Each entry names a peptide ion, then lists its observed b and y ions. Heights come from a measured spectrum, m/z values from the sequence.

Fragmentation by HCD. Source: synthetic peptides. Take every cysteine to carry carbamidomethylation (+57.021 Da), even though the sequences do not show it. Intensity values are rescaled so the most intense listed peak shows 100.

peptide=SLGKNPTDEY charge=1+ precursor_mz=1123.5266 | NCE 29
#1 mass=201.123;height=6 b2
#2 mass=258.145;height=2 b3
#3 mass=311.124;height=2 y2
#4 mass=386.240;height=22 b4
#5 mass=426.151;height=3 y3
#6 mass=500.283;height=100 b5
#7 mass=527.198;height=3 y4
#8 mass=597.336;height=5 b6
#9 mass=624.251;height=72 y5
#10 mass=698.383;height=7 b7
#11 mass=738.294;height=22 y6
#12 mass=813.410;height=17 b8
#13 mass=866.389;height=6 y7
#14 mass=923.411;height=14 y8
#15 mass=942.453;height=16 b9

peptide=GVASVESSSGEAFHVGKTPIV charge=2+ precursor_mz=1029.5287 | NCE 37
#1 mass=157.097;height=100 b2
#2 mass=228.134;height=62 b3
#3 mass=231.170;height=23 y2
#4 mass=315.166;height=53 b4
#5 mass=328.223;height=89 y3
#6 mass=414.235;height=5 b5
#7 mass=429.271;height=24 y4
#8 mass=543.277;height=5 b6
#9 mass=614.387;height=19 y6
#10 mass=713.456;height=9 y7
#11 mass=850.515;height=24 y8
#12 mass=997.583;height=8 y9
#13 mass=1068.620;height=11 y10
#14 mass=1254.684;height=8 y12
#15 mass=1341.716;height=7 y13
#16 mass=1345.602;height=11 b14
#17 mass=1428.748;height=8 y14
#18 mass=1515.780;height=11 y15
#19 mass=1644.823;height=9 y16

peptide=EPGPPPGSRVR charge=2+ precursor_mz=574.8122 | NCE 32
#1 mass=175.119;height=6 y1
#2 mass=274.187;height=1 y2
#3 mass=384.727;height=3 y7 2+
#4 mass=433.254;height=16 y8 2+
#5 mass=461.764;height=20 y9 2+
#6 mass=510.291;height=100 y10 2+
#7 mass=671.395;height=4 y6
#8 mass=768.448;height=6 y7
#9 mass=865.500;height=2 y8
#10 mass=922.522;height=3 y9
#11 mass=974.505;height=2 b10

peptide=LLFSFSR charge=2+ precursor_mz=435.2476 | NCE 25
#1 mass=227.175;height=23 b2
#2 mass=262.151;height=1 y2
#3 mass=322.164;height=4 y5 2+
#4 mass=409.219;height=5 y3
#5 mass=496.251;height=20 y4
#6 mass=643.320;height=100 y5
#7 mass=756.404;height=11 y6

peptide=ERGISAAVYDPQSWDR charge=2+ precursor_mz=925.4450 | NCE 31
#1 mass=175.119;height=12 y1
#2 mass=286.151;height=3 b2
#3 mass=788.369;height=100 y6
#4 mass=860.924;height=11 y15 2+
#5 mass=903.396;height=2 y7
#6 mass=1062.521;height=85 b10
#7 mass=1066.459;height=2 y8
#8 mass=1165.527;height=2 y9
#9 mass=1236.564;height=2 y10
#10 mass=1394.634;height=2 y12
#11 mass=1564.739;height=2 y14
#12 mass=1675.771;height=4 b15

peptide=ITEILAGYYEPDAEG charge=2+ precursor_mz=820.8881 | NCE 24
#1 mass=205.082;height=13 y2
#2 mass=276.119;height=5 y3
#3 mass=344.182;height=19 b3
#4 mass=457.266;height=22 b4
#5 mass=488.199;height=100 y5
#6 mass=570.350;height=13 b5
#7 mass=617.241;height=14 y6
#8 mass=641.387;height=16 b6
#9 mass=698.408;height=9 b7
#10 mass=780.305;height=10 y7
#11 mass=861.472;height=21 b8
#12 mass=943.368;height=4 y8
#13 mass=1000.389;height=13 y9
#14 mass=1024.535;height=14 b9
#15 mass=1071.427;height=11 y10
#16 mass=1153.578;height=24 b10
#17 mass=1365.657;height=6 b12
#18 mass=1436.694;height=5 b13

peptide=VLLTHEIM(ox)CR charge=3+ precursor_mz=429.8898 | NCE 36
#1 mass=175.119;height=33 y1
#2 mass=213.160;height=22 b2
#3 mass=335.150;height=17 y2
#4 mass=431.189;height=100 y6 2+
#5 mass=481.713;height=35 y7 2+
#6 mass=482.185;height=17 y3
#7 mass=538.255;height=8 y8 2+
#8 mass=594.797;height=3 y9 2+
#9 mass=595.269;height=51 y4
#10 mass=724.312;height=85 y5
#11 mass=861.371;height=18 y6
#12 mass=962.418;height=10 y7

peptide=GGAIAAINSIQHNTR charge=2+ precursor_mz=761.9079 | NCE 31
#1 mass=175.119;height=11 y1
#2 mass=186.087;height=5 b3
#3 mass=276.167;height=6 y2
#4 mass=299.171;height=14 b4
#5 mass=370.208;height=20 b5
#6 mass=390.210;height=16 y3
#7 mass=441.246;height=42 b6
#8 mass=485.247;height=6 y8 2+
#9 mass=527.268;height=31 y4
#10 mass=541.789;height=9 y9 2+
#11 mass=554.330;height=10 b7
#12 mass=577.307;height=17 y10 2+
#13 mass=612.826;height=21 y11 2+
#14 mass=655.327;height=35 y5
#15 mass=755.405;height=3 b9
#16 mass=768.411;height=18 y6
#17 mass=855.443;height=33 y7
#18 mass=969.486;height=100 y8
#19 mass=1082.570;height=56 y9
#20 mass=1133.606;height=3 b12
#21 mass=1153.607;height=43 y10
#22 mass=1224.644;height=21 y11

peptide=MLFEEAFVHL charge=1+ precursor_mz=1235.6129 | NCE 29
#1 mass=245.132;height=6 b2
#2 mass=269.161;height=100 y2
#3 mass=368.229;height=40 y3
#4 mass=392.200;height=8 b3
#5 mass=515.298;height=37 y4
#6 mass=521.243;height=10 b4
#7 mass=586.335;height=29 y5
#8 mass=650.285;height=19 b5
#9 mass=715.377;height=13 y6
#10 mass=721.323;height=76 b6
#11 mass=844.420;height=8 y7
#12 mass=868.391;height=73 b7
#13 mass=967.459;height=47 b8
#14 mass=991.488;height=13 y8
#15 mass=1104.518;height=91 b9

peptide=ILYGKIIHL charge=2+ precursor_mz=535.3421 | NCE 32
#1 mass=132.102;height=4 y1
#2 mass=227.175;height=46 b2
#3 mass=269.161;height=51 y2
#4 mass=312.216;height=1 y5 2+
#5 mass=340.726;height=4 y6 2+
#6 mass=382.245;height=20 y3
#7 mass=390.239;height=2 b3
#8 mass=422.258;height=48 y7 2+
#9 mass=447.260;height=2 b4
#10 mass=469.795;height=5 b8 2+
#11 mass=478.800;height=34 y8 2+
#12 mass=495.329;height=11 y4
#13 mass=575.355;height=28 b5
#14 mass=623.424;height=8 y5
#15 mass=680.445;height=47 y6
#16 mass=688.439;height=12 b6
#17 mass=801.523;height=7 b7
#18 mass=843.509;height=100 y7
#19 mass=938.582;height=4 b8
#20 mass=956.593;height=23 y8

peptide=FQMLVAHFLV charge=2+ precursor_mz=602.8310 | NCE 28
#1 mass=118.086;height=5 y1
#2 mass=231.170;height=7 y2
#3 mass=276.134;height=100 b2
#4 mass=407.175;height=26 b3
#5 mass=414.215;height=15 b7 2+
#6 mass=487.749;height=10 b8 2+
#7 mass=515.298;height=20 y4
#8 mass=586.335;height=19 y5
#9 mass=685.403;height=23 y6
#10 mass=798.487;height=28 y7
#11 mass=827.423;height=9 b7
#12 mass=929.528;height=93 y8
#13 mass=974.492;height=9 b8
#14 mass=1087.576;height=11 b9

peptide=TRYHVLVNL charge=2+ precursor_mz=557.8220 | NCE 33
#1 mass=132.102;height=5 y1
#2 mass=246.145;height=30 y2
#3 mass=258.156;height=4 b2
#4 mass=279.643;height=25 b4 2+
#5 mass=329.177;height=100 b5 2+
#6 mass=345.213;height=5 y3
#7 mass=385.719;height=94 b6 2+
#8 mass=435.253;height=28 b7 2+
#9 mass=458.297;height=1 y4
#10 mass=492.275;height=16 b8 2+
#11 mass=558.278;height=83 b4
#12 mass=657.347;height=80 b5
#13 mass=770.431;height=60 b6
#14 mass=869.499;height=34 b7
#15 mass=983.542;height=7 b8

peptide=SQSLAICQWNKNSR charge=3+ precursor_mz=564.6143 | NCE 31
#1 mass=175.119;height=3 y1
#2 mass=216.098;height=40 b2
#3 mass=262.151;height=3 y2
#4 mass=303.130;height=8 b3
#5 mass=376.194;height=6 y3
#6 mass=402.709;height=1 y6 2+
#7 mass=466.738;height=1 y7 2+
#8 mass=504.289;height=5 y4
#9 mass=546.754;height=29 y8 2+
#10 mass=603.296;height=31 y9 2+
#11 mass=618.332;height=11 y5
#12 mass=638.814;height=56 y10 2+
#13 mass=695.356;height=28 y11 2+
#14 mass=738.872;height=100 y12 2+
#15 mass=804.411;height=14 y6
#16 mass=932.470;height=12 y7
#17 mass=1092.500;height=23 y8
#18 mass=1205.584;height=5 y9
#19 mass=1276.621;height=3 y10

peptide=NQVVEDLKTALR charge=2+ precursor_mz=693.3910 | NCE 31
#1 mass=175.119;height=12 y1
#2 mass=243.109;height=100 b2
#3 mass=288.203;height=2 y2
#4 mass=342.177;height=60 b3
#5 mass=359.240;height=5 y3
#6 mass=441.246;height=9 b4
#7 mass=460.288;height=15 y4
#8 mass=473.272;height=1 y8 2+
#9 mass=522.806;height=10 y9 2+
#10 mass=570.288;height=2 b5
#11 mass=572.340;height=24 y10 2+
#12 mass=588.383;height=11 y5
#13 mass=636.370;height=9 y11 2+
#14 mass=701.467;height=17 y6
#15 mass=816.494;height=22 y7
#16 mass=945.536;height=56 y8
#17 mass=1044.605;height=87 y9
#18 mass=1143.673;height=49 y10